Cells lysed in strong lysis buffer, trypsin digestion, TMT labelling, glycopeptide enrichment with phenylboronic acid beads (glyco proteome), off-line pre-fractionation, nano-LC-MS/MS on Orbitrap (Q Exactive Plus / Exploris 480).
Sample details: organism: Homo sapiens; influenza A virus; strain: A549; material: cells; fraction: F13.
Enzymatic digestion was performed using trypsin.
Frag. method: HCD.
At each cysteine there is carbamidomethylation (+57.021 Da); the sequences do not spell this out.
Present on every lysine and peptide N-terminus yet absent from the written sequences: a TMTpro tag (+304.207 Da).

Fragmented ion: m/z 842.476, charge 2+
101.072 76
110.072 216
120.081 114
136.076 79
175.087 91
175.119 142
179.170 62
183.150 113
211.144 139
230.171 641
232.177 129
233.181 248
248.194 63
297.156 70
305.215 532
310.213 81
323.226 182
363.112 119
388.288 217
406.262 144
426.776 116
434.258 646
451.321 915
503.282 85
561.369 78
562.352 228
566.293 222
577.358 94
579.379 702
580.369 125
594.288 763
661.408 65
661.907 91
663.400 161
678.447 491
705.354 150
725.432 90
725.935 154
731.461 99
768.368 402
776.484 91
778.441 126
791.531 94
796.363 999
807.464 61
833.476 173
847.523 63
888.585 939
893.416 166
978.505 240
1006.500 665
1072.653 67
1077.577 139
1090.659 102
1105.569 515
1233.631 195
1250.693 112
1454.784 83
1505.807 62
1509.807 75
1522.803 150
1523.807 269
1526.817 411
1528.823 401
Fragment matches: 451.321 y1 | 579.379 y2 | 678.447 y3 | 791.531 y4 | 888.585 y5 | 1090.659 y6 | 1250.693 y7 | 434.258 b1 | 594.288 b2 | 796.363 b3 | 893.416 b4 | 1006.500 b5 | 1105.569 b6 | 1233.631 b7 | 561.369 y2-H2O | 562.352 y2-NH3 | 406.262 a1 | 566.293 a2 | 768.368 a3 | 978.505 a5 | 1077.577 a6 | 833.476 parent-H2O^2 | 183.150 int. PL-CO | 211.144 int. PL | 310.213 int. PLV | 363.112 int. CW[Oxidation] | 101.072 imm(Q) | 305.215 whole tag
Interpretation: ECW[Oxidation]PLVQK (very likely, 90%)
Formula: C64[13C]14H124N14[15N]4O20S; Explained intensity: 65%; Backbone bonds with an ion: 7 of 7; Taxon: Homo sapiens; Observed mass: 1682.937 Da; Residues whose order the peaks leave open: none